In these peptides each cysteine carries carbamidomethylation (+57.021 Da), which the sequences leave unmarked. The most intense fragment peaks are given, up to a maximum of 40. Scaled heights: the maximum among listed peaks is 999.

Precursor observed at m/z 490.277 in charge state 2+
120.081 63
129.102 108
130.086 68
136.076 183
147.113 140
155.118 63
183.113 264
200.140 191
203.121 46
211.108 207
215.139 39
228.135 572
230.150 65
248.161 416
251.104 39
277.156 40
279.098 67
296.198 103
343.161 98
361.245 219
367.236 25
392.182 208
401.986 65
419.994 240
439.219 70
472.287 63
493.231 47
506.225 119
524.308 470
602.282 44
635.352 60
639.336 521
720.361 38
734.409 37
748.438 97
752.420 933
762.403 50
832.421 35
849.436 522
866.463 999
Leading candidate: LNLDYLTK [confident]
Modified residues: none; Theoretical neutral mass: 978.5386 Da; Explained intensity: 84%
Peaks accounted for:
mz,ion
866.463,y7
752.420,y6
228.135,b2
849.436,y7-17
639.336,y5
524.308,y4
248.161,y2
361.245,y3
392.182,int(LDY)
211.108,b2-17
200.140,a2
136.076,Imm-Y
147.113,y1
506.225,int(NLDY)
129.102,y1-18
343.161,int(NLD)
439.219,b4-17
130.086,y1-17
279.098,int(DY)
230.150,y2-18
493.231,int(DYLT)
602.282,b5-17
277.156,int(YL)
251.104,int(DY-28)
215.139,int(LT)
734.409,y6-18

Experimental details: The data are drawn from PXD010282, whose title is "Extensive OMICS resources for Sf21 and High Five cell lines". The study's record names Spodoptera frugiperda and Trichoplusia ni. Conditions of this sample: strain: High Five; material: cells; extract: tryptic peptides, high pH reversed-phase prefractionated; method: MaxQuant Andromeda peak list, HCD FTMS. Digestion protease: trypsin. Fragments with a clear isotope pattern were recalculated as singly charged ions.